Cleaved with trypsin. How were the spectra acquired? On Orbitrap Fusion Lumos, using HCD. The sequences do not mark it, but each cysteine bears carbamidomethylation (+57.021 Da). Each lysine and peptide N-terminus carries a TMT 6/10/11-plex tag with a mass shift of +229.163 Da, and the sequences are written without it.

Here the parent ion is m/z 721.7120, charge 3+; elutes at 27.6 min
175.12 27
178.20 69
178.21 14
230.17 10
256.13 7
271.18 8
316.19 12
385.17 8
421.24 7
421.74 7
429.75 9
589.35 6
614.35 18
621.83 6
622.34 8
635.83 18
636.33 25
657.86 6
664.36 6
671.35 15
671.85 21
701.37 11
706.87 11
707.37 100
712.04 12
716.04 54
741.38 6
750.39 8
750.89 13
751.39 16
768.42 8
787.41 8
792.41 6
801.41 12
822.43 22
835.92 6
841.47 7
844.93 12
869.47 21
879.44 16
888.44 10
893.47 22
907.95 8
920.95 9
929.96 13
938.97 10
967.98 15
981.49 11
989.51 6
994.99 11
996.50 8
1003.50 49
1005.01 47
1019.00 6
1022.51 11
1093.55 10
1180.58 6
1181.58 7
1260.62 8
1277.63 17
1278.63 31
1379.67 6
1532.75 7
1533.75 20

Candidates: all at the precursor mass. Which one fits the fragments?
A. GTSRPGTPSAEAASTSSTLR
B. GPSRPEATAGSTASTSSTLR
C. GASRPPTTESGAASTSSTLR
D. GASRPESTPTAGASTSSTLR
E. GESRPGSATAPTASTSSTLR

A; GTSRPGTPSAEAASTSSTLR.

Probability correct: 99%
Matched peaks:
| m/z | ion |
|---|---|
| 175.12 | y1 |
| 230.17 | intact tag |
| 256.13 | int PGT |
| 271.18 | y2-NH3 |
| 316.19 | b4^2 |
| 385.17 | int PSAE |
| 614.35 | b4-NH3 |
| 635.83 | b11^2 |
| 636.33 | b11^2+i |
| 664.36 | y6 |
| 671.35 | b12^2 |
| 671.85 | b12^2+i |
| 706.87 | b13^2 |
| 716.04 | parent-NH3^3 |
| 741.38 | b14-H2O^2 |
| 750.39 | b14^2 |
| 750.89 | b14^2+i |
| 751.39 | y7 |
| 768.42 | b6-NH3 |
| 822.43 | y8 |
| 835.92 | b16-NH3^2 |
| 844.93 | y17^2 |
| 869.47 | b7-NH3 |
| 888.44 | y18^2 |
| 893.47 | y9 |
| 938.97 | y19^2 |
| 1022.51 | y10 |
| 1093.55 | y11 |
| 1180.58 | y12 |
| 1181.58 | y12+i |
| 1277.63 | y13 |
| 1532.75 | y16 |